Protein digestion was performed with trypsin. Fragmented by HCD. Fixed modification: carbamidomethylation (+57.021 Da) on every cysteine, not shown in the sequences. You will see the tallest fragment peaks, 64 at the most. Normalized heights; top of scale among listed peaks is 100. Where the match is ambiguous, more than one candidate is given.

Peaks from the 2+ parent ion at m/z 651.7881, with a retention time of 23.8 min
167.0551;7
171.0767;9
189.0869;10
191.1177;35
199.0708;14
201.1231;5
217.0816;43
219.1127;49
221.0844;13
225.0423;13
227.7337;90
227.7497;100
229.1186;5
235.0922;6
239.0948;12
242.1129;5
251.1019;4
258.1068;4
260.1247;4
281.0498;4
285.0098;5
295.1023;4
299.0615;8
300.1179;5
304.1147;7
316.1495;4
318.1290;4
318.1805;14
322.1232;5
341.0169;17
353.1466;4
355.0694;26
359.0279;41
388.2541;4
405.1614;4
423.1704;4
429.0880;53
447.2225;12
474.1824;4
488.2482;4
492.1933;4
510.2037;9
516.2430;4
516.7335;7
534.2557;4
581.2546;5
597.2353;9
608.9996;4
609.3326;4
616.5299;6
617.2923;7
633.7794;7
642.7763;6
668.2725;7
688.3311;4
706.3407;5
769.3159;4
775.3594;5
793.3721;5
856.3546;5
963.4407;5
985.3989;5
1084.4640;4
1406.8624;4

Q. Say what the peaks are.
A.
ion	m/z
y2 +ES	235.09
y3 +S	322.12
y4 +T	423.17
y5 +S	510.20
y6 +S	597.24
y7 +A	668.27
y8 +T	769.32
y9 +S	856.35
y10 +E	985.40
y11 +V	1084.46
b2 +AF	219.11
b3 +V	318.18
b4 +E	447.22
b5 +S	534.26
b7 +TA	706.34
b8 +S	793.37
y2-H2O	217.08
y3-H2O	304.11
y4-H2O	405.16
y5-H2O	492.19
b5-H2O	516.24
b6-H2O	617.29
b7-H2O	688.33
b8-H2O	775.36
b10-H2O	963.44
a2	191.12
p-H2O 2+	642.78
internal-STA-H2O	242.11
internal-STA	260.12
internal-EST-H2O	300.12
internal-VES	316.15
internal-EST	318.13

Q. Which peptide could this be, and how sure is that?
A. AFVESTASSTSES, probability 0.99

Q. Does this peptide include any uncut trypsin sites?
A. None were missed.

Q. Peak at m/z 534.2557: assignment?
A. The peak at m/z 534.2557 is b5: the first 5 residues (AFVES), charge 1+.

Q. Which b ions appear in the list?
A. b2, b3, b4, b5, b7 and b8.